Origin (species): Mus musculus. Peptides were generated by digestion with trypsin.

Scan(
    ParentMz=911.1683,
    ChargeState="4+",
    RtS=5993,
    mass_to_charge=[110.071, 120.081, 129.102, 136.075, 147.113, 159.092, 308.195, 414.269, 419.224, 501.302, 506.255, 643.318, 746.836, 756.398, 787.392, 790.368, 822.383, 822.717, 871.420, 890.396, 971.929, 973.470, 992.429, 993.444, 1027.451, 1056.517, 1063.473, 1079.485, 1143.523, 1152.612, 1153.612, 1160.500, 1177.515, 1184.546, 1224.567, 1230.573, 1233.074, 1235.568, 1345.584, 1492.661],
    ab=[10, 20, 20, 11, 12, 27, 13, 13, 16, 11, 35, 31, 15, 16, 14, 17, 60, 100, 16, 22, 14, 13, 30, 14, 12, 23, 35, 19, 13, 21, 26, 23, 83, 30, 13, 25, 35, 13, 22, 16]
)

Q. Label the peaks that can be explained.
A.
147.113	y1+ +K
419.224	y4+ +SGQ
506.255	y5+ +S
643.318	y6+ +H
756.398	y7+ +L
871.420	y8+ +D
1056.517	y10+ +GQ
1143.523	y11+ +S
1230.573	y12+ +S
1345.584	y13+ +D
1492.661	y14+ +F
746.836	y14++
890.396	y16++ +TW
971.929	y17++ +Y
1079.485	y19++ +SQ
1184.546	y21++ +PI
1233.074	y22++ +P
822.383	y22+++
414.269	b4+
501.302	b5+ +S
790.368	b7+ +C(+57.02)E
992.429	b9+ +SD
1063.473	b10+ +A
1177.515	b11+ +N
129.102	y1-H2O+
1027.451	y18-NH3++
1224.567	y22-NH3++
1160.500	b11-NH3+
308.195	internal PPI
110.071	H immonium
120.081	F immonium
136.075	Y immonium
159.092	W immonium
822.717	y22+++ iso1

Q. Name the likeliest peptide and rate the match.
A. KATLSC(+57.02)ESDANPPISQYTWFDSSGQDLHSSGQK (confident, 99%)